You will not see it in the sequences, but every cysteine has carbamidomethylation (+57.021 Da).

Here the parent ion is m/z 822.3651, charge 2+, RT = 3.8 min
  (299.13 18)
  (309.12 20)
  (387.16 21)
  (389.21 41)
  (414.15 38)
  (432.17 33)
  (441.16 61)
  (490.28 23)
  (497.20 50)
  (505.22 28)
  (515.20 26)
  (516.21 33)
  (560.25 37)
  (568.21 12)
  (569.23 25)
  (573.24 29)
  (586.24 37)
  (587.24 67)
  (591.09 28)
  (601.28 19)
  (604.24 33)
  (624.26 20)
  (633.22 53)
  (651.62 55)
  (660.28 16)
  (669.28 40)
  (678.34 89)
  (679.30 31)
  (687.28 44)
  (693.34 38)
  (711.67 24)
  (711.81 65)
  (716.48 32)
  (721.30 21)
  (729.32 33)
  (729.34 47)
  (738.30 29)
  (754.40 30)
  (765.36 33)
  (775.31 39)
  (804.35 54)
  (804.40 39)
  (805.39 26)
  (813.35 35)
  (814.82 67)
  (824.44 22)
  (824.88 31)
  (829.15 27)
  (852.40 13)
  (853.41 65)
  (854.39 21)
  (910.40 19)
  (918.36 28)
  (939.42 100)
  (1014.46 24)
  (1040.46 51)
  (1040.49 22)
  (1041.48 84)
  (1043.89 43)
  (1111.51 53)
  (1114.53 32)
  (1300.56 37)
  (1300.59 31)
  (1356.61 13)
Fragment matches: 389.21 y5; 678.34 y8 +STT; 765.36 y9 +S; 852.40 y10 +S; 939.42 y11 +S; 1040.49 y12 +T; 1111.51 y13 +A; 1356.61 y16 +GST; 729.34 y17^2 +T; 432.17 b5; 414.15 b5-H2O; 515.20 b6-H2O; 586.24 b7-H2O; 687.28 b8-H2O; 813.35 p-H2O^2
First choice: EGTGSTATSSSSTTGGAGK
Est. probability: 0.99
Modified residues: none

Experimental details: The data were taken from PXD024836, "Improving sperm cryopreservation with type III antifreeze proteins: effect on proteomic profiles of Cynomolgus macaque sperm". Digested with trypsin. Spectra were acquired on timsTOF Pro.